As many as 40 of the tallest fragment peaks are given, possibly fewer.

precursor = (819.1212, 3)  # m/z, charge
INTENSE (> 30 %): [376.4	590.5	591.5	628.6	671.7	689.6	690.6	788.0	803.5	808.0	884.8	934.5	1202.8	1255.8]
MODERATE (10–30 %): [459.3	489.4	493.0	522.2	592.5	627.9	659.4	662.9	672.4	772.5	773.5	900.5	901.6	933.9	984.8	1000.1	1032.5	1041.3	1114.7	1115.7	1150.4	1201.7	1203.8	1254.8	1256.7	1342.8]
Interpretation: (+229.16)-NDSLLQTLSPDSEHVTLK(+229.16) - 99%
Chemical formula: C101[13C]8H181N25[15N]2O36 | Monoisotopic mass: 2454.3372 Da | Intensity explained: 38% | Cleavages seen: 11 of 17 | Precursor neutral mass: 2454.342 Da | Order not fixed by the main ion series: N1-D2, S3-L4, T7-L8, P10-D11, S12-H14
Fragment annotation: 376.4 = y1, 459.3 = b2, 489.4 = y2, 522.2 = y7 2+, 590.5 = y3, 627.9 = y9 2+, 659.4 = b4, 671.7 = y10 2+, 672.4 = y4-NH3, 689.6 = y4, 772.5 = b5, 900.5 = b6, 901.6 = b6 isotope, 933.9 = b15 2+, 1114.7 = b8, 1201.7 = b9, 1254.8 = y9

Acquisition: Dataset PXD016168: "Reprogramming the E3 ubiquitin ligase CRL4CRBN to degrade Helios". The sample originates from Homo sapiens. Sample conditions: run type: fraction series; strain: Jurkat; material: cells; health: T-cell acute lymphoblastic leukemia cell line; time: 4 hours; tmt channels: vehicle (DMSO) x3, ALV1 1 µM, ALV2 1 µM; fraction: 20. The proteins were cleaved with trypsin. Instrument = Orbitrap Fusion Lumos; fragmentation = CID. Low-resolution MS/MS; allow 0.5 m/z on fragment masses.